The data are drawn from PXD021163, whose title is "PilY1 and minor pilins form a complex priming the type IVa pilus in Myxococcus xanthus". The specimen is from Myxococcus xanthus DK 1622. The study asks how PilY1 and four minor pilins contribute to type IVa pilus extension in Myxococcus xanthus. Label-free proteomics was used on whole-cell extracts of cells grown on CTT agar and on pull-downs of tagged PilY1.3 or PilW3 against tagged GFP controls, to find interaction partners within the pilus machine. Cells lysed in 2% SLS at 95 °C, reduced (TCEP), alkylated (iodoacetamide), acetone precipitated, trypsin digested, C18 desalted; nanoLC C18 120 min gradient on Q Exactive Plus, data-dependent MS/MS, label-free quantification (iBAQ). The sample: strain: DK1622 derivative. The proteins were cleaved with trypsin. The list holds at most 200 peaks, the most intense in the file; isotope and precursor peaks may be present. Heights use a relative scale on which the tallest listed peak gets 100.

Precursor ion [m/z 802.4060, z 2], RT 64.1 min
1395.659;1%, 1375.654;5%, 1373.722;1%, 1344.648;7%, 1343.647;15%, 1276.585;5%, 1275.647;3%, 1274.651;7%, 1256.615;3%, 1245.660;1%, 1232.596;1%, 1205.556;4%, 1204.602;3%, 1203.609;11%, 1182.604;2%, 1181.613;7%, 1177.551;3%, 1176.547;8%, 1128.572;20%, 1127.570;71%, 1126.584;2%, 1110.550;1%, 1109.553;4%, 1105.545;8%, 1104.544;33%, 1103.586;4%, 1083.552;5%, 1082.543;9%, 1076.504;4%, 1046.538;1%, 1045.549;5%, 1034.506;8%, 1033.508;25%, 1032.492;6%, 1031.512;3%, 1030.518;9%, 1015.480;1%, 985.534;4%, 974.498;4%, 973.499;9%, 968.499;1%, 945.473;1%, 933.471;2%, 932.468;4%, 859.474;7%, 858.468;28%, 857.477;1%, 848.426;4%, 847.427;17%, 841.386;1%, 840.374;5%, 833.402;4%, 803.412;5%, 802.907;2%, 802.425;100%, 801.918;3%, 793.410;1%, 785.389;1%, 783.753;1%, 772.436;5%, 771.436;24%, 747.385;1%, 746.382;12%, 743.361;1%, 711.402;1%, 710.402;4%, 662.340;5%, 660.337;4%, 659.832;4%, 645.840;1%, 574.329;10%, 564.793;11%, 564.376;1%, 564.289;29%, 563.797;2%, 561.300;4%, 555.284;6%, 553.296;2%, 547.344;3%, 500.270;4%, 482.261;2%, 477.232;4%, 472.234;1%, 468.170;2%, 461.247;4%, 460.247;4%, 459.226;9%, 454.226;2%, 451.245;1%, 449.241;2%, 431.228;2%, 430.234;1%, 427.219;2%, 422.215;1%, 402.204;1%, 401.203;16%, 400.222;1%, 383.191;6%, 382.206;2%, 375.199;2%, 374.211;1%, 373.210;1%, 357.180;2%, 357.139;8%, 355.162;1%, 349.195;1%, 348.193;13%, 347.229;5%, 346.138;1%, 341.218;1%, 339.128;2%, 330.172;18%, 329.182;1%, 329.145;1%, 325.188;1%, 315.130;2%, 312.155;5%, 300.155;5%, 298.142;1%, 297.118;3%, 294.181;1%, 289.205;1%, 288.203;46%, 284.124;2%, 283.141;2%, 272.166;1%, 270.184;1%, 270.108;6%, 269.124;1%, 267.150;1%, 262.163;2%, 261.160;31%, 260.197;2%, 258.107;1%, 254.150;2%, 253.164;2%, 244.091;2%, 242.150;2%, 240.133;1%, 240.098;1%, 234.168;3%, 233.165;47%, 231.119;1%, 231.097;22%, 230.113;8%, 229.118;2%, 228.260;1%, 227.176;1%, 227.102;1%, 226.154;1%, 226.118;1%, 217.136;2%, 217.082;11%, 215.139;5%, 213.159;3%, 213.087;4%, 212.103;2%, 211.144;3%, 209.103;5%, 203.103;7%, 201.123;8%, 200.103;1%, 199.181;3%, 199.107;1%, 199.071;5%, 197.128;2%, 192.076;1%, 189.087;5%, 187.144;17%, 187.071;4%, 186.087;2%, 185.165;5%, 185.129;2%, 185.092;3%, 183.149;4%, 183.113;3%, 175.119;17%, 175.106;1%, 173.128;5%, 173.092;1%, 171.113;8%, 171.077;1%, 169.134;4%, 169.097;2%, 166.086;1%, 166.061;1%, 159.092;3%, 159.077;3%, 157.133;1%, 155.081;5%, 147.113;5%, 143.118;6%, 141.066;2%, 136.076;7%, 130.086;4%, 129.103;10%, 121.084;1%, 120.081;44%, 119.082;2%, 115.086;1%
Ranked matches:
1. TEVAVAWTGDISQAR 99%
Elemental formula: C69H110N20O24
Cleavages seen: 9 of 14
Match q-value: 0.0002
Protein: Porin (MXAN_5855, Q1D031)
Precursor neutral mass: 1602.797 Da
Peak assignments: 159.092 [imm. W], 175.119 [y1], 203.103 [a2], 213.087 [b2-H2O], 231.097 [b2], 242.150 [int(AVA)], 300.155 [int(EVA)], 312.155 [b3-H2O], 329.182 [int(ISQ)], 341.218 [int(VAVA)], 373.210 [a4], 383.191 [b4-H2O], 400.222 [int(ISQA)], 401.203 [b4], 402.204 [b4 isotope], 482.261 [b5-H2O], 500.270 [b5], 553.296 [b6-H2O], 574.329 [y5], 746.382 [y7], 747.385 [y7 isotope], 793.410 [precursor-H2O^2+], 847.427 [y8], 848.426 [y8 isotope], 1033.508 [y9], 1034.506 [y9 isotope], 1104.544 [y10], 1105.545 [y10 isotope], 1203.609 [y11], 1274.651 [y12], 1275.647 [y12 isotope], 1373.722 [y13]
Further peaks fit a co-eluting peptide: FFRPNPTGDGTTEQFYTVSIK [z=3] - 147.113 [y1], 260.197 [y2], 347.229 [y3], 451.245 [b3], 547.344 [y5], 662.340 [b5], 857.477 [y7], 985.534 [y8], 1032.492 [b9]